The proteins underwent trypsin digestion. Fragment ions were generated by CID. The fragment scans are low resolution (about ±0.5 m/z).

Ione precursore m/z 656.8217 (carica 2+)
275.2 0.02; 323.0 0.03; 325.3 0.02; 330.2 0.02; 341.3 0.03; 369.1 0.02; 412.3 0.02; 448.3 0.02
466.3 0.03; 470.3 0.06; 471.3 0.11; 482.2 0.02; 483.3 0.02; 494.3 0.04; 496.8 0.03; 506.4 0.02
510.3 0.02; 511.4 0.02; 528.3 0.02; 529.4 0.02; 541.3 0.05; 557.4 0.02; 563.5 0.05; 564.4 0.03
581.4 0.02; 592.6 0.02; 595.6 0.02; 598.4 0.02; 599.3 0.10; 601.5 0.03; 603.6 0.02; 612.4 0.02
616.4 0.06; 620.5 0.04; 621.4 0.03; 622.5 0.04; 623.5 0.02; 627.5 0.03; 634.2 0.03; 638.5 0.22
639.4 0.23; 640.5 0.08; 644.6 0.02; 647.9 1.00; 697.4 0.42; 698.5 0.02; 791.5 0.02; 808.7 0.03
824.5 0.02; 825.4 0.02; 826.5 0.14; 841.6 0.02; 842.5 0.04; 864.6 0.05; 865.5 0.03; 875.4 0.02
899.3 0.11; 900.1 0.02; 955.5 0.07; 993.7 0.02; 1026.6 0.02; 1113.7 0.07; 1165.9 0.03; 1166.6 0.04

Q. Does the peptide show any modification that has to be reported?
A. No, nothing to report.

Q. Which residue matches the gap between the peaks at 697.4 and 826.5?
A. For a gap of 129.1, the match is glutamate (E), with residue mass 129.0.

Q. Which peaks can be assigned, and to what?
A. 471.3 [y(4)]; 697.4 [y(6) +PE]; 826.5 [y(7) +E]; 955.5 [y(8) +E]; 1026.6 [y(9) +A]; 1113.7 [y(10) +S]; 557.4 [y(10)^2]; 616.4 [b(6)]; 842.5 [b(8) +PE]; 341.3 [b(4)-17]; 470.3 [b(5)-17]; 598.4 [b(6)-18]; 599.3 [b(6)-17]; 330.2 [a(4)]; 647.9 [precursor-18^2]; 698.5 [y(6) iso1]

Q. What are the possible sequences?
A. QASAEEPEPVQK (99%)

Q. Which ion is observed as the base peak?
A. The peak at m/z 647.9 belongs to precursor-18^2, i.e. the whole peptide after loss of water.

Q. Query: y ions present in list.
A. y4, y6, y7, y8, y9 and y10.